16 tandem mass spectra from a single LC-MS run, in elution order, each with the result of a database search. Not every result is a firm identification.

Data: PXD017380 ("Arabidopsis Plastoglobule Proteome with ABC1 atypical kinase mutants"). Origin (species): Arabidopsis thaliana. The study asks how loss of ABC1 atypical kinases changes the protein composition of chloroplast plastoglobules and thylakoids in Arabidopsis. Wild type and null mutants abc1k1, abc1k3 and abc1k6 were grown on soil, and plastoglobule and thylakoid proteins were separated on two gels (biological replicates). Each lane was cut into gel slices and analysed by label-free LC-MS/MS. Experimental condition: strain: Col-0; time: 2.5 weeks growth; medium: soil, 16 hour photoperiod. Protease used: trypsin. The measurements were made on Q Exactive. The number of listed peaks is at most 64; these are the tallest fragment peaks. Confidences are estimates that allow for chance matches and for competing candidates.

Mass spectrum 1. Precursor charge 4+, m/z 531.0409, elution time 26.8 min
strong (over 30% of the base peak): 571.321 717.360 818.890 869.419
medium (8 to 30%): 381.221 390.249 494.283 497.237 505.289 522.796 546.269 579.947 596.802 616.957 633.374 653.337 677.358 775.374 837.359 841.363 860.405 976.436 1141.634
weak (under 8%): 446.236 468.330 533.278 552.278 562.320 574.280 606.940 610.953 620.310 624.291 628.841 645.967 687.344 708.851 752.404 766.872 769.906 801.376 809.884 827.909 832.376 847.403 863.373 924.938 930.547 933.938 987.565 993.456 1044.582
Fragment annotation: {"571.321": "y11++", "818.890": "y16-NH3++", "677.358": "y13++", "522.796": "y10++", "1141.634": "y11", "390.249": "y3", "633.374": "y5", "381.221": "y11+++", "494.283": "y9++", "628.841": "y12++", "562.320": "y11-H2O++", "1044.582": "y10", "468.330": "b5", "987.565": "y9", "620.310": "y12-NH3++", "930.547": "y8", "769.906": "y15++"}
Plausible peptides: {"LVAAIDGQPDPGGPTVKDSKR": 0.90}
Molecular formula: C91H153N27O31
Precursor mass error: +5.6 ppm
Explained intensity: 43%
Backbone bonds with an ion: 10 of 20
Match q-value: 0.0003
Observed mass: 2120.134 Da

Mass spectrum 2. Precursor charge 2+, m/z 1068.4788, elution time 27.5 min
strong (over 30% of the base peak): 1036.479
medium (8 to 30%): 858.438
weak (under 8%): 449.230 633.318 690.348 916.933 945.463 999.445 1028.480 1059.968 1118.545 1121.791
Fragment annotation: {"1036.479": "precursor-CH4SO++", "858.438": "y10", "945.463": "y11", "633.318": "y7", "690.348": "y8", "449.230": "y5", "1059.968": "precursor-NH3++"}
Plausible peptides: {"(+42.01)-M(+15.99)DRTEEIEESPAGPSSGSAK": 0.90}
Molecular formula: C85H138N24O38S
Precursor mass error: +5.0 ppm
Explained intensity: 88%
Backbone bonds with an ion: 5 of 19
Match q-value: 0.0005
Observed mass: 2134.943 Da

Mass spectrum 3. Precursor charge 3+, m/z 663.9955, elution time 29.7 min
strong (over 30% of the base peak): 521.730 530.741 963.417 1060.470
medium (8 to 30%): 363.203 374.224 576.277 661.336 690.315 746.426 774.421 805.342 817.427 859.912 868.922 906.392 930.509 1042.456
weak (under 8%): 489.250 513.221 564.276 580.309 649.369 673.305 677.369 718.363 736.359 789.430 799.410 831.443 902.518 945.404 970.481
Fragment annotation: {"1060.470": "y10", "530.741": "y10++", "963.417": "y9", "521.730": "y10-H2O++", "930.509": "b11", "690.315": "y6", "817.427": "b10", "805.342": "y7", "1042.456": "y10-H2O", "906.392": "y8", "859.912": "y18-H2O++", "363.203": "int PPPA", "576.277": "y5", "868.922": "y18++", "799.410": "b10-H2O", "945.404": "y9-H2O", "489.250": "y4", "902.518": "a11", "789.430": "a10"}
Plausible peptides: {"VGPPPAPSGGLPGTDNSDQAR": 0.90}
Molecular formula: C83H132N26O31
Precursor mass error: +4.8 ppm
Explained intensity: 82%
Backbone bonds with an ion: 9 of 20
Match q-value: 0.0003
Observed mass: 1988.965 Da

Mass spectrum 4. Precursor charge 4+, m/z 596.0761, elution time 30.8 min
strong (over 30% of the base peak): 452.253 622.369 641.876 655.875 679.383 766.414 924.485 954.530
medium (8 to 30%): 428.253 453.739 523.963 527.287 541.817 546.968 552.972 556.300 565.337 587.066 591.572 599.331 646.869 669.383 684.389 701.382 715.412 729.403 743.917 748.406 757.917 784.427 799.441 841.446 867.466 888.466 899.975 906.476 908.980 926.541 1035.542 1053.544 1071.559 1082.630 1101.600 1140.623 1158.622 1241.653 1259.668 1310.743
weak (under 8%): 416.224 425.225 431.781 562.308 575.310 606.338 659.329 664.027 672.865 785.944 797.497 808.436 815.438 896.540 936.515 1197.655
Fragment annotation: {"679.383": "y7", "766.414": "y8", "655.875": "b12++", "452.253": "y4", "622.369": "y6", "924.485": "y10", "599.331": "b11++", "1053.544": "y11-H2O", "757.917": "b14++", "906.476": "y10-H2O", "729.403": "b13++", "591.572": "precursor-H2O++++", "899.975": "b18-H2O++", "867.466": "y9", "565.337": "y5", "453.739": "y10-H2O++", "799.441": "b15-H2O++", "646.869": "b12-H2O++", "1241.653": "y13", "1140.623": "b10", "748.406": "y8-H2O", "908.980": "b18++", "1310.743": "b12", "1071.559": "y11", "808.436": "b15++", "425.225": "y9-H2O++", "562.308": "b10-NH3++", "1197.655": "b11", "797.497": "b7"}
Plausible peptides: {"VEKPKSKVEDGIFGTSGGIGFTK": 0.99}
Molecular formula: C107H173N27O34
Precursor mass error: +4.8 ppm
Explained intensity: 62%
Backbone bonds with an ion: 11 of 22
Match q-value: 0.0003
Observed mass: 2380.275 Da

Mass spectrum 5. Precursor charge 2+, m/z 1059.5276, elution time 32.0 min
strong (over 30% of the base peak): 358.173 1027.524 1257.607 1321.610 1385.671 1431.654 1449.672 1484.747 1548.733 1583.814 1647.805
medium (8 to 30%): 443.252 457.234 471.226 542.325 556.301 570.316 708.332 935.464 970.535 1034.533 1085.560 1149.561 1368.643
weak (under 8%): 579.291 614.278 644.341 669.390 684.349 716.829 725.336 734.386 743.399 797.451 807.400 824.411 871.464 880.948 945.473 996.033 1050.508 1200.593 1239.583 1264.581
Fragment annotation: {"1548.733": "y13", "1321.610": "y11", "1484.747": "y13-CH4SO", "1449.672": "y12", "1257.607": "y11-CH4SO", "1385.671": "y12-CH4SO", "1647.805": "y14", "1027.524": "precursor-CH4SO++", "1583.814": "y14-CH4SO", "1431.654": "y12-H2O", "570.316": "b5", "457.234": "int DEIV", "1149.561": "y9", "1085.560": "y9-CH4SO", "1034.533": "y8", "970.535": "y8-CH4SO", "708.332": "y5", "935.464": "y7", "1200.593": "y10-CH4SO", "824.411": "y14++", "669.390": "b6", "1050.508": "precursor-H2O++", "807.400": "y6", "871.464": "y7-CH4SO", "945.473": "y16++", "579.291": "y4", "880.948": "y15++", "1264.581": "y10", "725.336": "y12++", "716.829": "y12-NH3++", "797.451": "b7", "644.341": "y5-CH4SO"}
Plausible peptides: {"LDEIVVQGDDVQVEEM(+15.99)RK": 0.99}
Molecular formula: C88H148N24O34S
Precursor mass error: +4.5 ppm
Explained intensity: 84%
Backbone bonds with an ion: 13 of 17
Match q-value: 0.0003
Observed mass: 2117.041 Da

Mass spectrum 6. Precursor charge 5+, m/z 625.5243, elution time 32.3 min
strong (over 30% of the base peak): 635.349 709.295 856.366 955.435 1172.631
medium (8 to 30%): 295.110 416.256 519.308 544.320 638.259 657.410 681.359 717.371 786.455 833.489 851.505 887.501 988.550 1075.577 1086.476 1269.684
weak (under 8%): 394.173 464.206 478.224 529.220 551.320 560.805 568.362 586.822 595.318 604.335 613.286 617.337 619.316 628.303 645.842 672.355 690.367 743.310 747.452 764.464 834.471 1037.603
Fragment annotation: {"635.349": "y11++", "1172.631": "y10", "657.410": "y5", "544.320": "y4", "1269.684": "y11", "851.505": "b8", "1075.577": "y9", "887.501": "y7", "786.455": "y6", "416.256": "y3", "988.550": "y8", "833.489": "b8-H2O", "681.359": "b14-H2O++", "645.842": "b13-H2O++", "586.822": "y10++", "764.464": "b7", "690.367": "b14++", "747.452": "b7-NH3", "613.286": "int PPSTTE", "595.318": "b12-H2O++", "834.471": "b8-NH3", "551.320": "b5-NH3", "604.335": "b12++", "560.805": "b11++"}
Plausible peptides: {"QLKPTPVSPDGSTAVDSSSPPSTTELQIQR": 0.90}
Molecular formula: C132H219N37O50
Precursor mass error: +3.8 ppm
Explained intensity: 46%
Backbone bonds with an ion: 14 of 29
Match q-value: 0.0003
Observed mass: 3122.585 Da

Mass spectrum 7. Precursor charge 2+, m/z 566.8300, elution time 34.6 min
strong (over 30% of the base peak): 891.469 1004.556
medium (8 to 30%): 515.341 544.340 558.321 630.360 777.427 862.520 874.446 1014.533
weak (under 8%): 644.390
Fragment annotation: {"891.469": "y7", "1004.556": "y8", "777.427": "y6", "630.360": "y5", "558.321": "precursor-NH3++", "874.446": "y7-NH3"}
Plausible peptides: {"KLNFDNLLR": 0.99}
Molecular formula: C51H85N15O14
Precursor mass error: +4.8 ppm
Explained intensity: 80%
Backbone bonds with an ion: 4 of 8
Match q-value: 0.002
Observed mass: 1131.645 Da

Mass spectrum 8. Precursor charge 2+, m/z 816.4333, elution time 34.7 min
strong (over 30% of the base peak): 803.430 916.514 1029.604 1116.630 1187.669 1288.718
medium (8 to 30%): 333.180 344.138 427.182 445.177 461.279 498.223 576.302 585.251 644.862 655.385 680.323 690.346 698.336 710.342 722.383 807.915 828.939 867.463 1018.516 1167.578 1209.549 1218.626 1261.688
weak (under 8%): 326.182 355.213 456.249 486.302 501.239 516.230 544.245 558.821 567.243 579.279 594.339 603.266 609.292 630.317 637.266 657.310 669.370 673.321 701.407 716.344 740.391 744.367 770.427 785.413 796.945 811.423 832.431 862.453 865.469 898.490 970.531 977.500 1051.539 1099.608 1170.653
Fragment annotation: {"1116.630": "y10", "1187.669": "y11", "916.514": "y8", "803.430": "y7", "1288.718": "y12", "1029.604": "y9", "690.346": "y6", "427.182": "b4-H2O", "461.279": "y4", "807.915": "precursor-NH3++", "498.223": "b5-H2O", "644.862": "y12++", "576.302": "y5", "333.180": "y3", "698.336": "b7-H2O", "585.251": "b6-H2O", "1099.608": "y10-NH3", "785.413": "y7-H2O", "603.266": "b6", "716.344": "b7", "701.407": "y13++", "673.321": "y6-NH3", "1170.653": "y11-NH3", "516.230": "b5", "558.821": "y10++", "594.339": "y11++", "456.249": "int ILND", "811.423": "b8-H2O"}
Plausible peptides: {"DDLTASLILNDKGEK": 0.99}
Molecular formula: C69H118N18O27
Precursor mass error: +6.5 ppm
Explained intensity: 69%
Backbone bonds with an ion: 11 of 14
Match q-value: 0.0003
Observed mass: 1630.852 Da

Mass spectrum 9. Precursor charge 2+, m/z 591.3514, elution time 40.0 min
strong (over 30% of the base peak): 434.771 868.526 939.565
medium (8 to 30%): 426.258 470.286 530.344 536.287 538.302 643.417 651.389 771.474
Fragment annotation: {"434.771": "y8++", "868.526": "y8", "939.565": "y9", "643.417": "y6", "771.474": "y7", "426.258": "y8-NH3++", "470.286": "y9++", "538.302": "int PQLAQ"}
Plausible peptides: {"LEAPQLAQIAK": 0.90}
Molecular formula: C53H92N14O16
Precursor mass error: +5.6 ppm
Explained intensity: 86%
Backbone bonds with an ion: 4 of 10
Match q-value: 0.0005
Observed mass: 1180.688 Da

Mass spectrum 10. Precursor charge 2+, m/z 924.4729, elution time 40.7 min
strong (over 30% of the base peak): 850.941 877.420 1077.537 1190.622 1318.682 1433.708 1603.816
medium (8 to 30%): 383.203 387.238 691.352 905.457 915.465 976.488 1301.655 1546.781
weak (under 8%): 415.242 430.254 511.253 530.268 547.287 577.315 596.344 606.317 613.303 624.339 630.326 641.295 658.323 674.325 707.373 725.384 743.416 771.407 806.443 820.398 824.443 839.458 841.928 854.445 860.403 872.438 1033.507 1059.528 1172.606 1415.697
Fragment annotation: {"1077.537": "y10", "1433.708": "y13", "1603.816": "y15", "877.420": "y8", "1190.622": "y11", "1318.682": "y12", "850.941": "y16++", "976.488": "y9", "1546.781": "y14", "915.465": "precursor-H2O++", "1301.655": "y12-NH3", "691.352": "y6", "530.268": "b5", "771.407": "b7", "743.416": "a7", "1415.697": "y13-H2O", "511.253": "int PGIDQ", "658.323": "b6", "624.339": "int PGIDQI", "841.928": "y16-H2O++", "820.398": "y7", "1172.606": "y11-H2O", "1059.528": "y10-H2O", "854.445": "b8-H2O", "641.295": "b6-NH3", "577.315": "y5", "630.326": "a6", "674.325": "y6-NH3"}
Plausible peptides: {"FPGIDQITVGENFSPAR": 0.99}
Molecular formula: C83H126N22O26
Precursor mass error: +5.3 ppm
Explained intensity: 88%
Backbone bonds with an ion: 12 of 16
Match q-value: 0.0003
Observed mass: 1846.931 Da

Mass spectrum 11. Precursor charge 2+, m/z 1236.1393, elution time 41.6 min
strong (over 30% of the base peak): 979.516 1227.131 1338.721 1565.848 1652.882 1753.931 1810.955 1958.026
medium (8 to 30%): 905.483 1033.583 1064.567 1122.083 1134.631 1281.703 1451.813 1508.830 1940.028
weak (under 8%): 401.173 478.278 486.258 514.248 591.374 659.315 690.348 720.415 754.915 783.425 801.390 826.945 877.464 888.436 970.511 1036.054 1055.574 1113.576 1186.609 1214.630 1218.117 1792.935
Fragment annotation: {"1958.026": "y19", "1810.955": "y18", "1338.721": "y12", "1652.882": "y16", "1565.848": "y15", "1227.131": "precursor-H2O++", "1753.931": "y17", "979.516": "y19++", "1064.567": "y21++", "905.483": "y8", "1508.830": "y14", "1134.631": "y10", "1122.083": "y22++", "1451.813": "y13", "1281.703": "y11", "1940.028": "y19-H2O", "1033.583": "y9", "486.258": "a5", "401.173": "b4", "1792.935": "y18-H2O", "478.278": "y4", "826.945": "y16++", "877.464": "y17++", "1186.609": "y23++", "970.511": "y19-H2O++", "514.248": "b5", "1055.574": "y21-H2O++", "1113.576": "y22-NH3++", "1036.054": "y20++", "720.415": "y6", "783.425": "y15++", "801.390": "b8-H2O", "754.915": "y14++"}
Plausible peptides: {"VEDGIFGTSGGIGFTKANELFVGR": 0.99}
Molecular formula: C111H171N29O35
Precursor mass error: +6.0 ppm
Explained intensity: 97%
Backbone bonds with an ion: 18 of 23
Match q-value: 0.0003
Observed mass: 2470.264 Da

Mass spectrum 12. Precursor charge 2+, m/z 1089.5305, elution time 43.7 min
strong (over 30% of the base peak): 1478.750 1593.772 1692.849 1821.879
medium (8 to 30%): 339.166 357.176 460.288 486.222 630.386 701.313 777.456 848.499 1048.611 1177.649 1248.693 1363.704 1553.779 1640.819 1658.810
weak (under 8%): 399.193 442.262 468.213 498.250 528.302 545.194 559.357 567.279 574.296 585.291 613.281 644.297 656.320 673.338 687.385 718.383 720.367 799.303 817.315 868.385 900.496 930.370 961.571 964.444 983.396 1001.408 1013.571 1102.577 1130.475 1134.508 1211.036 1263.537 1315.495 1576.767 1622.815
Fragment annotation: {"1593.772": "y15", "1692.849": "y16", "1821.879": "y17", "1478.750": "y14", "486.222": "b5", "1248.693": "y12", "1363.704": "y13", "848.499": "y8", "1048.611": "y10", "777.456": "y7", "1177.649": "y11", "630.386": "y6", "339.166": "b4-H2O", "357.176": "b4", "585.291": "b6", "468.213": "b5-H2O", "1576.767": "y15-NH3", "567.279": "b6-H2O", "961.571": "y9", "930.370": "b9", "1001.408": "b10", "442.262": "y4-H2O", "983.396": "b10-H2O"}
Plausible peptides: {"SPTAEVDDDAESLAFAVELAK": 0.99}
Molecular formula: C94H148N22O37
Precursor mass error: +4.1 ppm
Explained intensity: 74%
Backbone bonds with an ion: 12 of 20
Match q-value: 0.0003
Observed mass: 2177.046 Da

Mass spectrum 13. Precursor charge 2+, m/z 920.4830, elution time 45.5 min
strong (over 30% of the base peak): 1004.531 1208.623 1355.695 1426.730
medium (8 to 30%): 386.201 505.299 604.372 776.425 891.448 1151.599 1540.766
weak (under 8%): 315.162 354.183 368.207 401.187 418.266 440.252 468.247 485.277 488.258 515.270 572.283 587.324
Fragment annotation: {"1208.623": "y12", "1355.695": "y13", "1004.531": "y10", "1426.730": "y14", "891.448": "y9", "1151.599": "y11", "776.425": "y8", "1540.766": "y15", "505.299": "y5", "604.372": "y6", "485.277": "b5", "418.266": "y4", "468.247": "b5-NH3"}
Plausible peptides: {"VSINAFGFLDGDVSLTGK": 0.99}
Molecular formula: C83H130N20O27
Precursor mass error: +5.4 ppm
Explained intensity: 90%
Backbone bonds with an ion: 11 of 17
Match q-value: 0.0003
Observed mass: 1838.951 Da

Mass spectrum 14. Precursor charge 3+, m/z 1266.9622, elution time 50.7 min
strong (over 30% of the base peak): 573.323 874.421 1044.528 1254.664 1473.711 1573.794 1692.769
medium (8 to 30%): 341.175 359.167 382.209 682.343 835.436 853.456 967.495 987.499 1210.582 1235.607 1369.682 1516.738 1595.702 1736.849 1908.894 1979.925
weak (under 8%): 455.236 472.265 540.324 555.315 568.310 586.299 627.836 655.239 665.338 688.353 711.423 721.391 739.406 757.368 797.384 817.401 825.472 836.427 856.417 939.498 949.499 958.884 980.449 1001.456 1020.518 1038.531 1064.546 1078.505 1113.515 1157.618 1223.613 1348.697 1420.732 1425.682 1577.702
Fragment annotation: {"1254.664": "y12", "1473.711": "y28++", "1573.794": "y15", "573.323": "y5", "874.421": "y8", "1044.528": "y10", "1908.894": "y18", "1369.682": "y13", "1736.849": "y16", "1979.925": "y19", "853.456": "b8", "382.209": "int PGLN", "1516.738": "y14", "835.436": "b8-H2O", "359.167": "b3", "987.499": "y9", "688.353": "y6", "627.836": "y12++", "739.406": "b7", "836.427": "b8-NH3", "817.401": "y7", "721.391": "b7-H2O", "1157.618": "y11", "555.315": "y5-H2O", "856.417": "y8-H2O", "711.423": "a7"}
Plausible peptides: {"ATWLPGLNPPPYLDGNLAGDYGFDPLGLGEDPESLK": 0.90}
Molecular formula: C175H256N40O55
Precursor mass error: +4.8 ppm
Explained intensity: 69%
Backbone bonds with an ion: 17 of 35
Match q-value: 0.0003
Observed mass: 3797.865 Da

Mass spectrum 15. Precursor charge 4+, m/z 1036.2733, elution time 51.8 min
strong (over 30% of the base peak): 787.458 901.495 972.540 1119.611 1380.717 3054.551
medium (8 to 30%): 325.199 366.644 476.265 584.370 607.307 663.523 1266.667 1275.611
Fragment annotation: {"1380.717": "y12", "1119.611": "y10", "972.540": "y9", "787.458": "y7", "901.495": "y8", "1275.611": "b22++", "1266.667": "y11", "476.265": "y4"}
Plausible peptides: {"NDTM(+15.99)ELTVTDIEKLEQVFSDPQVLNFFANPTITVEK": 0.60}
Observed mass: 4141.064 Da

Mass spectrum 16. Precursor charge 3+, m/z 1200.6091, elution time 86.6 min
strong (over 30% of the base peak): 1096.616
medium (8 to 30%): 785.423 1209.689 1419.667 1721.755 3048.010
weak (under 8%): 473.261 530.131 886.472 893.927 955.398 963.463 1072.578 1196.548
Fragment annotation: {"1096.616": "y11", "1419.667": "b15", "785.423": "y8", "1209.689": "y12", "963.463": "b10", "886.472": "y9"}
Plausible peptides: {"HAGDLGNINANADGVAETTIVDNQIPLTGPNSVVGR": 0.60}
Observed mass: 3598.805 Da